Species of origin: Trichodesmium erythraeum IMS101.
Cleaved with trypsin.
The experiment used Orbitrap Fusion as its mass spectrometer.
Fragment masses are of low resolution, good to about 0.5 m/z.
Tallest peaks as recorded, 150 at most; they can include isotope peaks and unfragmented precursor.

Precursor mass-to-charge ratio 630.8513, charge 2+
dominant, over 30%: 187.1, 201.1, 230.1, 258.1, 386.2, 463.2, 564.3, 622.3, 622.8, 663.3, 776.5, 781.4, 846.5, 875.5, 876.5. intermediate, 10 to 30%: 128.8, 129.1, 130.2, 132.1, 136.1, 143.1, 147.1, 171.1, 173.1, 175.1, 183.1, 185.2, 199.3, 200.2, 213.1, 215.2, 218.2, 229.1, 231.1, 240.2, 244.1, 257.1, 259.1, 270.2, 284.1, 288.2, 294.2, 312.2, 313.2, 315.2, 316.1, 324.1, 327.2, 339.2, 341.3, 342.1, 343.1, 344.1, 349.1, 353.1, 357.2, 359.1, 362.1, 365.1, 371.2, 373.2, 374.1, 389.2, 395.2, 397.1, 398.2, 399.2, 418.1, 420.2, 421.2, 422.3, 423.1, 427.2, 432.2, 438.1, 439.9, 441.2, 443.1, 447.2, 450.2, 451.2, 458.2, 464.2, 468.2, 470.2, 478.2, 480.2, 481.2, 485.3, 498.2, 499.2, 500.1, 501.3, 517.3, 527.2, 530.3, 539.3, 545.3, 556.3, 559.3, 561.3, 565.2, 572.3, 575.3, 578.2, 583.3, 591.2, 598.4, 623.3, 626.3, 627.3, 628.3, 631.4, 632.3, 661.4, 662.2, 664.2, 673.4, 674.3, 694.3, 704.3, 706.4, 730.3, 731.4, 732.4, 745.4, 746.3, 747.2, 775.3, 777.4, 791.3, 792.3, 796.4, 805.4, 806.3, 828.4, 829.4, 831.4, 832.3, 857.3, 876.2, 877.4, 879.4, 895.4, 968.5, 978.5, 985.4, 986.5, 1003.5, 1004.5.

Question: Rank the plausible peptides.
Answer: AWQVLVTTSQK
How sure: 0.99
Not ruled out: nothing close

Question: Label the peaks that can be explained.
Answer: 776.5 (y7), 564.3 (y5), 258.1 (b2), 875.5 (y8), 230.1 (a2), 663.3 (y6), 386.2 (b3), 622.8 (precursor-NH3(2+)), 781.4 (b7-NH3), 463.2 (y4), 622.3 (precursor-H2O(2+)), 1003.5 (y9), 986.5 (b9), 565.2 (y5 13C), 147.1 (y1), 362.1 (y3), 777.4 (y7 13C), 664.2 (y6 13C), 485.3 (b4), 1004.5 (y9 13C), 598.4 (b5), 968.5 (b9-H2O), 468.2 (b4-NH3)

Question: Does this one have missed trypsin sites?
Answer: It has none.

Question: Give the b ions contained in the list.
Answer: b2, b3, b4, b5 and b9.

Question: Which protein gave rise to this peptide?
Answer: Putative CheA signal transduction histidine kinases (Tery_2347, Q112K7), residues 202 to 212.